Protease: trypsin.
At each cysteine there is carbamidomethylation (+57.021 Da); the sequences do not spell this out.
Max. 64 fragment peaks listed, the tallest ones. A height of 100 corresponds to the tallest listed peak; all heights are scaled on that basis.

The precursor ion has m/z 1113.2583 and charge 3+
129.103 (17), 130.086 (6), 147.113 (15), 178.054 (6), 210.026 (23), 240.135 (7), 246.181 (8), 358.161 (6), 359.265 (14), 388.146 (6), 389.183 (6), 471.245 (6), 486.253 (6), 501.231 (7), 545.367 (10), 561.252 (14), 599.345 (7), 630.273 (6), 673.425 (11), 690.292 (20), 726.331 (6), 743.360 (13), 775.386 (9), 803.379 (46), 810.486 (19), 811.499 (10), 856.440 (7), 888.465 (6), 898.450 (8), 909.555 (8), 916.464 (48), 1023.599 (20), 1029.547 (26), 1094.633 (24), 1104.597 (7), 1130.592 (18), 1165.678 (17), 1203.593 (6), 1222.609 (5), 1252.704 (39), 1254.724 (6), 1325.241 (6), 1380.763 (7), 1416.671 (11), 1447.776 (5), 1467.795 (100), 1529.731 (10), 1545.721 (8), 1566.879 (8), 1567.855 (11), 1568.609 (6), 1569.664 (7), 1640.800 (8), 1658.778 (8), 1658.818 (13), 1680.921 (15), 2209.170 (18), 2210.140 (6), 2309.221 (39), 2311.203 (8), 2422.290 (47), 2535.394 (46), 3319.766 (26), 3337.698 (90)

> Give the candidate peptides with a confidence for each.
STEKDEIILTGNDLELVSQSAANVHQSVLVK
Confidence in the match: 0.99

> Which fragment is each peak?
1467.795 -> y(14)+, 916.464 -> b(8)+, 2422.290 -> y(23)+, 803.379 -> b(7)+, 2535.394 -> y(24)+, 1252.704 -> y(12)+, 2309.221 -> y(22)+, 1029.547 -> b(9)+, 1094.633 -> y(10)+, 690.292 -> b(6)+, 1023.599 -> y(9)+, 810.486 -> y(7)+, 1130.592 -> b(10)+, 1165.678 -> y(11)+, 129.103 -> y(1)-H2O+, 147.113 -> y(1)+, 561.252 -> b(5)+, 359.265 -> y(3)+, 1658.818 -> b(15)+, 673.425 -> y(6)+, 545.367 -> y(5)+, 775.386 -> a(7)+, 898.450 -> b(8)-H2O+, 1640.800 -> b(15)-H2O+, 246.181 -> y(2)+, 909.555 -> y(8)+, 1380.763 -> y(13)+, 1104.597 -> y(21)++, 388.146 -> internal TGND, 888.465 -> a(8)+, 130.086 -> y(1)-NH3+, 486.253 -> internal KDEI, 471.245 -> internal DEII, 358.161 -> internal DEI

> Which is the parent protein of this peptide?
Ribosomal protein L6, putative (ACA1_094930, L8GJF7), residues 137 to 167.

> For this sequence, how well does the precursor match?
The calculated m/z comes out at 1113.2544, for an error of +3.5 ppm.

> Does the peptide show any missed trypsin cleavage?
No cut occurred after K4, so the count is 1.

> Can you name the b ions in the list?
b5, b6, b7, b8, b9, b10 and b15.